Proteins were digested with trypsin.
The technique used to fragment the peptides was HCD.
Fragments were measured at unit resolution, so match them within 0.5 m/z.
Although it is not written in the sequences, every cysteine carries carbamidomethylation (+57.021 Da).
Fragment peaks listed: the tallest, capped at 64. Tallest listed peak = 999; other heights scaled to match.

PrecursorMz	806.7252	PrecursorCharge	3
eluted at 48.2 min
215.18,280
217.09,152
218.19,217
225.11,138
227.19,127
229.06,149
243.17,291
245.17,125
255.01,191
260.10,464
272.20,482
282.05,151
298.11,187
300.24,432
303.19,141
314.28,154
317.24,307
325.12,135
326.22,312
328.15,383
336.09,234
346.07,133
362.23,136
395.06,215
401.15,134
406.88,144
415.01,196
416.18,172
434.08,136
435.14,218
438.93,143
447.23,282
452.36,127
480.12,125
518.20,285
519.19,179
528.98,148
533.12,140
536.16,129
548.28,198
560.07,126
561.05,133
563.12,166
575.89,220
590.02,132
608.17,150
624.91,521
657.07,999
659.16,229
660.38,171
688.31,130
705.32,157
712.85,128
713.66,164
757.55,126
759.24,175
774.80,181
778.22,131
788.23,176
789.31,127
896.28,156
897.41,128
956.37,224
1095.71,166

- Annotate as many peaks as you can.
  657.07 [y13++], 260.10 [b2+], 328.15 [y3-H2O+], 317.24 [b3+], 518.20 [y5+], 447.23 [y4+], 218.19 [y2+], 346.07 [y3+], 688.31 [y7+], 480.12 [b4+]

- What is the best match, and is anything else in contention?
  MQGYDVLWLPGM[+15.9949]DHAGIATQAK
Conf.: 99%

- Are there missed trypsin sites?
  The peptide contains none.

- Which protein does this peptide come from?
  Valine--tRNA ligase (valS, Q05873), residues 75 to 96.